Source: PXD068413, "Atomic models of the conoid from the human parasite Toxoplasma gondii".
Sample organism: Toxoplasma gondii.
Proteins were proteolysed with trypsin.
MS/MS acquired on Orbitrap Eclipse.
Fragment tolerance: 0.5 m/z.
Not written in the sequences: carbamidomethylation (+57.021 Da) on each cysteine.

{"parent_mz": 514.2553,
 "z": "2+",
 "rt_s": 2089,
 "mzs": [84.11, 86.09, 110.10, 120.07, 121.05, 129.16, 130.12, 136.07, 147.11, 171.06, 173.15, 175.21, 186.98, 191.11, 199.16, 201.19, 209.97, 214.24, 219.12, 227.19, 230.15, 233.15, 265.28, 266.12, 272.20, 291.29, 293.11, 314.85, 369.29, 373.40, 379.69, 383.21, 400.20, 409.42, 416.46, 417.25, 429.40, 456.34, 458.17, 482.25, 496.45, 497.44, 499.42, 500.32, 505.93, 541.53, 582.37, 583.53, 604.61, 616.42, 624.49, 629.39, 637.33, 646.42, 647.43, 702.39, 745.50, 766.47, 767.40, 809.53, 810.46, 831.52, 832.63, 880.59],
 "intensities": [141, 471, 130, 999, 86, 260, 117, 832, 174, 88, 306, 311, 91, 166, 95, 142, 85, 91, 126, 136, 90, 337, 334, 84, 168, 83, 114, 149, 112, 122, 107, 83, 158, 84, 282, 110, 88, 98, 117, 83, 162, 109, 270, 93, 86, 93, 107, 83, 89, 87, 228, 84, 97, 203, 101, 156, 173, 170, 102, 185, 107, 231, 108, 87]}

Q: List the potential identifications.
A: FAYM[Oxidation]VQPR (firm)

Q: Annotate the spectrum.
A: 175.21 is y1 +R | 272.20 is y2 +P | 400.20 is y3 +Q | 499.42 is y4 +V | 646.42 is y5 +M[Oxidation] | 809.53 is y6 +Y | 880.59 is y7 +A | 219.12 is b2 +FA | 629.39 is y5-NH3 | 201.19 is b2-H2O | 191.11 is a2 | 136.07 is imm. Y | 500.32 is y4 13C | 647.43 is y5 13C | 810.46 is y6 13C

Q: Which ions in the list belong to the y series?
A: y1, y2, y3, y4, y5, y6 and y7.

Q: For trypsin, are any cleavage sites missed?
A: Zero.

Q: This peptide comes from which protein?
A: Mitochondrial pyruvate carrier (TGME49_235880, A0A125YT77), residues 116 to 123.